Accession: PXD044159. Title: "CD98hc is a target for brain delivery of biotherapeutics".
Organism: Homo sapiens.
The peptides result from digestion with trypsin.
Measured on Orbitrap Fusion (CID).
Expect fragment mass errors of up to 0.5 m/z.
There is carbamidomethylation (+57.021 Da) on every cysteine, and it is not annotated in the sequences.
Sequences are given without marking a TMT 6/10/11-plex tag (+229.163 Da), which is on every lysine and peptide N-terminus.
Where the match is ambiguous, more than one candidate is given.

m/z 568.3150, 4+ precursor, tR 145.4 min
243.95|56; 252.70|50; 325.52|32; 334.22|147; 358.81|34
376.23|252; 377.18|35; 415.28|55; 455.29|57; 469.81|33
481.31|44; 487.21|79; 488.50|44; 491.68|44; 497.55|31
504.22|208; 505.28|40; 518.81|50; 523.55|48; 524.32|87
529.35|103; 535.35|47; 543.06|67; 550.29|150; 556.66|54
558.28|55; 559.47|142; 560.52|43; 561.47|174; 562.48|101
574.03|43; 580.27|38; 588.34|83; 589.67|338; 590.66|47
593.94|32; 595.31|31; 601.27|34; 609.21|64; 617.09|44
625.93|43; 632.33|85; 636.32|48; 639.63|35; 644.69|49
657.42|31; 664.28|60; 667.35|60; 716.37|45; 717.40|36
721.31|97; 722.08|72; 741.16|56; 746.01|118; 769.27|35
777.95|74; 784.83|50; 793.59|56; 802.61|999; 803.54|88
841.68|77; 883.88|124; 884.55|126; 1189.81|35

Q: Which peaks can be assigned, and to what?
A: y1 +K = 376.23 | y2 +Q = 504.22 | y3 +Y = 667.35 | y3++ = 334.22 | y9++ = 721.31 | y10++ +I = 777.95 | b5 = 716.37 | b11++ = 746.01 | b12++ +L = 802.61 | b13++ +Y = 883.88 | y1 isotope = 377.18 | y2 isotope = 505.28

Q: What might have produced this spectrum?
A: CIGGVIFFHETLYQK [0.99]

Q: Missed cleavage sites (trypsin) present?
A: Missed cleavages: none.

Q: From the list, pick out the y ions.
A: y1, y2, y3, y9 and y10.